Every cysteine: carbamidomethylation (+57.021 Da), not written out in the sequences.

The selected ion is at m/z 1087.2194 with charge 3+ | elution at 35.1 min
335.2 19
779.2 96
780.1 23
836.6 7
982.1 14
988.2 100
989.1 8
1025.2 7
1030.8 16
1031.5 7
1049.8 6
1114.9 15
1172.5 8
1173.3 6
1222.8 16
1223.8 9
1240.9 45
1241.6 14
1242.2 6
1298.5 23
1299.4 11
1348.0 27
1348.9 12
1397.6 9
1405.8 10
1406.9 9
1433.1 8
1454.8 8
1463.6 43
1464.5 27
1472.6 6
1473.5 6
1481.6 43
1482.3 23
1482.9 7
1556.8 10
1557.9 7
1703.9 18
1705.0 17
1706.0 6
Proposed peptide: LGKPAVVDHDNITVEDPNRVGLNAATLDCR
Probability: 90%
Could also be: -
Modified residues: only the fixed ones
Calculated monoisotopic mass: 3258.6415 Da
Precursor error: -1.6 ppm
Matched intensity: 71%
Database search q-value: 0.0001
Protein match: Uncharacterized protein (Tb09.160.4750, Q38ET1)
Position in protein: 132-161
Protein's organism: Trypanosoma brucei
Neutral mass: 3258.636 Da
Residues the ladder does not order: A5-V6, V7-D8, H9-D10, N11-E15, P17-L27, C29-R30
Annotated peaks:
y_2: 335.2
y_14++: 779.2
y_15++: 836.6
y_27+++: 988.2
y_28+++: 1030.8
y_29+++: 1049.8
y_20++: 1114.9
y_22++: 1240.9
b_12-H2O: 1241.6
y_23++ or b_25++: 1298.5
y_24++: 1348.0
y_25++ or b_27-NH3++: 1397.6
b_27++: 1405.8
y_26++: 1433.1
b_28++: 1463.6
y_27++: 1481.6
y_14: 1556.8
y_14 iso1: 1557.9
b_16: 1703.9
b_16 iso1: 1705.0

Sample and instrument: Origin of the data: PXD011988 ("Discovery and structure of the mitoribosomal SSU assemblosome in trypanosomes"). Material from Trypanosoma brucei brucei TREU927 was analysed. Conditions of this sample: strain: TREU927; material: affinity-purified mitoribosomal small subunit assembly intermediate. Enzyme used for proteolysis: trypsin. The measurements were made on LTQ Orbitrap Elite. Fragment m/z values are accurate only to about 0.5.